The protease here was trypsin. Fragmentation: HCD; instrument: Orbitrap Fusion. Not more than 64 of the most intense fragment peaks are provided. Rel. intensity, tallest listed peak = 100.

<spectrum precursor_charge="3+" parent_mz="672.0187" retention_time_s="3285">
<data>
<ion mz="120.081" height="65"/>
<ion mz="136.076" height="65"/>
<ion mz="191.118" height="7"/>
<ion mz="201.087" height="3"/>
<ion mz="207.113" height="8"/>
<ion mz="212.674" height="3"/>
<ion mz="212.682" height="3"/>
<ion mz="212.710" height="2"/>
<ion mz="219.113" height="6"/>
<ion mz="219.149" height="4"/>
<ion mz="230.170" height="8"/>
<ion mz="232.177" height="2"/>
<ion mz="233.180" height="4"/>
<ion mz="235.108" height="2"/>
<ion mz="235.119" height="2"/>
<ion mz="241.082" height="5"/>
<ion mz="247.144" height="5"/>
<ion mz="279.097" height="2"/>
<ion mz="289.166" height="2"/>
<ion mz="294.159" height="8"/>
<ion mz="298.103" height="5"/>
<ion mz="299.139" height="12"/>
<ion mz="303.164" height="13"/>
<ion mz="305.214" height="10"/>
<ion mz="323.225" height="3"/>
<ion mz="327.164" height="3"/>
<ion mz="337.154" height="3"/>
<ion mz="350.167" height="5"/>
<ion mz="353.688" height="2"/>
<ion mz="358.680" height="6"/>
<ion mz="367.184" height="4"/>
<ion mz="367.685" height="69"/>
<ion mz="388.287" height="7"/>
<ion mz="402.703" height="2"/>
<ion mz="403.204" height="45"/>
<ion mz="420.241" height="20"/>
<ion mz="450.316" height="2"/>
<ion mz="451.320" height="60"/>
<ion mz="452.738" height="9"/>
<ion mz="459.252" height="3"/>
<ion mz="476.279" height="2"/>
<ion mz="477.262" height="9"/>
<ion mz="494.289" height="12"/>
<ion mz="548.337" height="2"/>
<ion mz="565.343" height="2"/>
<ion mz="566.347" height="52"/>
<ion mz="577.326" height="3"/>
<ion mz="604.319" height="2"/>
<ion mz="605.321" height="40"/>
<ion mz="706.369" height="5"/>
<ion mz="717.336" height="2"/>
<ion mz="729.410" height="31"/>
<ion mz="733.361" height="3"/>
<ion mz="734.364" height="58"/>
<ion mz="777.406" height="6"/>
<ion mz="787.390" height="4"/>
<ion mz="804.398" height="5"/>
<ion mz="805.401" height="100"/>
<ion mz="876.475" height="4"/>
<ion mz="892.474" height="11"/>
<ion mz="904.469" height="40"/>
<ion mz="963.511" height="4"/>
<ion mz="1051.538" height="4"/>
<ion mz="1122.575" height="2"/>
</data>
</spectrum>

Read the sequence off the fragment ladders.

A precursor at m/z 672.0187 with charge 3+ means a neutral mass of 2013.034 Da.

y fragments, read from the C-terminus, starting with one water and one proton (19.018):
y1 451.320: +432.302 = K(+304.21)
y2 566.347: +115.027 = D
y3 729.410: +163.063 = Y
y4 892.474: +163.064 = Y
y5 963.511: +71.037 = A
Gap from the last y ion to MH+: 1050.53 = unidentified residues

Start at 1.007 (a proton) and follow the b series from the N-terminus:
b1 420.241: +419.234 = D with the terminal +304.21
b2 477.262: +57.021 = G
b3 605.321: +128.059 = Q
b4 734.364: +129.043 = E
b5 805.401: +71.037 = A
b6 904.469: +99.068 = V
b7 1051.538: +147.069 = F
b8 1122.575: +71.037 = A

The peptide assignment is (tmtpro)-DGQEAVFAYYDK(tmtpro), for which the calculated mass is 2013.034 Da.

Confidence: 99%
Peak identities:
120.081 imm. F
136.076 imm. Y
191.118 FA-CO internal
201.087 EA internal
207.113 AY-CO internal
219.113 FA internal
219.149 VF-CO internal
235.108 AY internal
247.144 VF internal
279.097 YD internal
305.214 tag ion
420.241 b1
451.320 y1
459.252 b2-H2O
477.262 b2
548.337 y2-H2O
566.347 y2
577.326 a3
605.321 b3
706.369 a4
717.336 b4-NH3
729.410 y3
734.364 b4
777.406 a5
787.390 b5-H2O
805.401 b5
876.475 a6
892.474 y4
904.469 b6
963.511 y5
1051.538 b7
1122.575 b8